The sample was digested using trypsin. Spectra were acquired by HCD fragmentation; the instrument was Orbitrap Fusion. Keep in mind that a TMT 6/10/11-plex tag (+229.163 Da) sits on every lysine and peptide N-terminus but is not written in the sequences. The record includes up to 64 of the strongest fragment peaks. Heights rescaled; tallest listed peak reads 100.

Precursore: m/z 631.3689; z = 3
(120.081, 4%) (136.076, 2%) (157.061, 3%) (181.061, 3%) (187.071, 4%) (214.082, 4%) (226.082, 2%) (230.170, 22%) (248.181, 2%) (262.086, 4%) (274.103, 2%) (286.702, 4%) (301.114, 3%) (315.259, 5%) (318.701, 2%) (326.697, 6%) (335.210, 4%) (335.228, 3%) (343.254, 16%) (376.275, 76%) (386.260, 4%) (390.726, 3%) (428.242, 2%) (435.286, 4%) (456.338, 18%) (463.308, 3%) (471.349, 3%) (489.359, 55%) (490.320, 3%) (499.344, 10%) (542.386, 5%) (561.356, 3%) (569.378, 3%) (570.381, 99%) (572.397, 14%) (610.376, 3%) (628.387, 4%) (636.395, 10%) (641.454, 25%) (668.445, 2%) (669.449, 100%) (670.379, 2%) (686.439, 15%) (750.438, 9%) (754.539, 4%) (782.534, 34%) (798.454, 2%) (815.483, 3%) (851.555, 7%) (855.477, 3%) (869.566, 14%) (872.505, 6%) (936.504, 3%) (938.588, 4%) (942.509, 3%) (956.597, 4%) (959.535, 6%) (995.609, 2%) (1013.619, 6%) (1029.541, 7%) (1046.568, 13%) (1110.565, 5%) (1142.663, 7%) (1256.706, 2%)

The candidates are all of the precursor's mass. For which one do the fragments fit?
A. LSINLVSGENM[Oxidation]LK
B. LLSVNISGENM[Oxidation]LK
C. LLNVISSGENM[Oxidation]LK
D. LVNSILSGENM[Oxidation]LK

Pick C, LLNVISSGENM[Oxidation]LK.

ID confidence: 99%
Peak annotations:
ion	m/z
y1	376.275
y2	489.359
y3	636.395
y3^2	318.701
y4	750.438
y6	936.504
y8	1110.565
b1	343.254
b2	456.338
b3	570.381
b4	669.449
b5	782.534
b6	869.566
b7	956.597
b8	1013.619
b9	1142.663
b10	1256.706
y2-H2O	471.349
y3-CH4SO	572.397
y3-CH4SO^2	286.702
y4-CH4SO	686.439
y5-CH4SO	815.483
y6-CH4SO	872.505
y7-CH4SO	959.535
y8-CH4SO	1046.568
b6-H2O	851.555
b7-H2O	938.588
b8-H2O	995.609
a1	315.259
a3	542.386
a4	641.454
a5	754.539
int GE	187.071
int NM[Oxidation]	262.086
int SGE	274.103
int GEN	301.114
intact tag	230.170